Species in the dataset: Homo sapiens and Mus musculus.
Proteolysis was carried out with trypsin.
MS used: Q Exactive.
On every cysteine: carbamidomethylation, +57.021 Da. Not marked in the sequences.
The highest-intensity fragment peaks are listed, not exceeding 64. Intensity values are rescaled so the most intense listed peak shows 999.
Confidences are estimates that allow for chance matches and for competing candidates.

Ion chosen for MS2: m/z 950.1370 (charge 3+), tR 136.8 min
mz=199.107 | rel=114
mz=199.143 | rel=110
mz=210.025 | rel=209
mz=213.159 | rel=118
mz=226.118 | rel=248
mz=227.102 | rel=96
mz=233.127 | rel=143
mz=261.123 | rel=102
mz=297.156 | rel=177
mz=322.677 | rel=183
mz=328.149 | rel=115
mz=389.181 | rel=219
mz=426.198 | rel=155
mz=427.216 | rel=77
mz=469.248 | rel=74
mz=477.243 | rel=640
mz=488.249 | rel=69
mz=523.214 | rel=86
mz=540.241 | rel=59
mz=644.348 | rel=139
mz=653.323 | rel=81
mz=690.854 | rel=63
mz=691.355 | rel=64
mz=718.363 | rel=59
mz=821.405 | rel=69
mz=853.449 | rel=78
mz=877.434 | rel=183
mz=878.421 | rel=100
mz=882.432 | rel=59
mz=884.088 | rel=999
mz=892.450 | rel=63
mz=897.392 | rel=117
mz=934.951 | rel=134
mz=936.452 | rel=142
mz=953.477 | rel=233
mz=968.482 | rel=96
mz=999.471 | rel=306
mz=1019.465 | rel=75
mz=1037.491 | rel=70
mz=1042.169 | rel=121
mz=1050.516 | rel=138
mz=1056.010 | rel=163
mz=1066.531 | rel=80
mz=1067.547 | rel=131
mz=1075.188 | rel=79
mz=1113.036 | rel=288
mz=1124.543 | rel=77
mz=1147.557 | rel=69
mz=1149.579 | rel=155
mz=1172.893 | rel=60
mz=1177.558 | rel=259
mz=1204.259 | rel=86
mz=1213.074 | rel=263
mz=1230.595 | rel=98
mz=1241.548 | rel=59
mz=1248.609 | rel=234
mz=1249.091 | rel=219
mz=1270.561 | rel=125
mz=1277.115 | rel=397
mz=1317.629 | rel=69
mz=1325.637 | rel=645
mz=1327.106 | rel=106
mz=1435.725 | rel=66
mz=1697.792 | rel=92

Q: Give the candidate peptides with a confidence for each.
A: VVPGAAENIEDMLEWAGIPPDESPRR
How sure: 99%
Close rivals: n/a

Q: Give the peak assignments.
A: 199.143 b2, 226.118 internal-PGA, 297.156 internal-PGAA, 322.677 y5^2+, 426.198 internal-PGAAE, 477.243 y8^2+, 540.241 internal-PGAAEN, 644.348 y5, 690.854 y12^2+, 691.355 y12^2+ iso1, 877.434 y15^2+, 884.088 y24^3+, 934.951 y16^2+, 936.452 y8-NH3, 953.477 y8, 999.471 y17^2+, 1056.010 y18^2+, 1113.036 y19^2+, 1177.558 y20^2+, 1213.074 y21^2+, 1277.115 y23^2+, 1325.637 y24^2+